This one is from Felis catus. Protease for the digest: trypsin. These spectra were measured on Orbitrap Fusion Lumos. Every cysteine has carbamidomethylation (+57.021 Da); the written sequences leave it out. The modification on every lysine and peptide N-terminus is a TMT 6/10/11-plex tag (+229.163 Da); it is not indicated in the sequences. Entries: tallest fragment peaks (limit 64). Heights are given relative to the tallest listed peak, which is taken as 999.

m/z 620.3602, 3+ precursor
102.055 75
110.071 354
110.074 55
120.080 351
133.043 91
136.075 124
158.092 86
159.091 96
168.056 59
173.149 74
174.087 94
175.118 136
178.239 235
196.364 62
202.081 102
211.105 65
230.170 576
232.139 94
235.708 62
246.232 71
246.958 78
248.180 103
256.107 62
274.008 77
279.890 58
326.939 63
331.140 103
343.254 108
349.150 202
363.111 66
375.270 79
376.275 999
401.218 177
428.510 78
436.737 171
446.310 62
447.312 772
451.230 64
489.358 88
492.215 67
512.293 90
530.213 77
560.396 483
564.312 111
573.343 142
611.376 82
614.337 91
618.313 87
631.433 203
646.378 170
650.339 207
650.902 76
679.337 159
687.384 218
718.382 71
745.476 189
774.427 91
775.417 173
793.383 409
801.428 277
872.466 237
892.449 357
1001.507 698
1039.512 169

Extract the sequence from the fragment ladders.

In neutral form, the 3+ precursor at m/z 620.3602 has a mass of 1858.059 Da.

y ladder, read from the C-terminal end, beginning with water plus a proton (19.018):
y1 376.275: +357.257 = K(+229.16)
y2 447.312: +71.037 = A
y3 560.396: +113.084 = L/I
y4 631.433: +71.037 = A
y5 745.476: +114.043 = N
From the last y ion to the intact peptide (MH+): 1113.59 = a gap, left open

b series from the N-terminal end, starting value H+ (1.007):
b1 343.254: +342.247 = L/I with the terminal +229.16
b3 573.343: +230.089 = a mass that would fit E + T, or M + V
b4 687.384: +114.041 = N
b5 801.428: +114.044 = N
b6 872.466: +71.038 = A
b7 1001.507: +129.041 = E

Given the precursor mass, the b ion at 1001.507 and the y ion at 745.476 break bonds that are 113.09 apart: L/I

Combined: L[230.089]NNAELNALAK. These steps give only the mass of each gap. Read L as L or I.

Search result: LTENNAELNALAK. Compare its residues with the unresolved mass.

230.089: TE, 230.090 by calculation
Total: 1858.057 Da calculated, 1858.059 Da from the precursor.

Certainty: confident, 99%
Ion assignments: 376.275 is y1+; 447.312 is y2+; 1001.507 is b7+; 230.170 is intact tag; 560.396 is y3+; 801.428 is b5+; 872.466 is b6+; 687.384 is b4+; 631.433 is y4+; 745.476 is y5+; 573.343 is b3+; 343.254 is b1+; 102.055 is imm E